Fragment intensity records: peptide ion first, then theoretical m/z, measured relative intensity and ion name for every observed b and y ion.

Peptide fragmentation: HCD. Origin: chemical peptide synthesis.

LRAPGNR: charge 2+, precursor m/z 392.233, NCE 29
175.119  0.600 = y_1
222.122  0.050 = y_4++
270.192  0.250 = b_2
335.691  0.120 = y_6++
341.230  0.220 = b_3
346.183  0.030 = y_3
443.236  0.620 = y_4
495.304  0.160 = b_5
514.273  1.000 = y_5
609.347  0.350 = b_6

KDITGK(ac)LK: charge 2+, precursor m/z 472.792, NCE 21
147.113  0.110 = y_1
244.129  0.100 = b_2
260.197  0.030 = y_2
357.213  0.090 = b_3
458.261  0.040 = b_4
487.324  0.130 = y_4
588.372  0.240 = y_5
685.388  0.050 = b_6
701.456  0.330 = y_6
798.472  0.140 = b_7
816.483  1.000 = y_7

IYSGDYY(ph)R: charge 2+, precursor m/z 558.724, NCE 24
277.155  0.230 = b_2
364.187  0.040 = b_3
420.650  0.060 = y_6++
502.181  0.130 = y_7++
581.212  0.030 = y_3
696.239  0.030 = y_4
753.260  0.140 = y_5
840.292  1.000 = y_6
1003.356  0.170 = y_7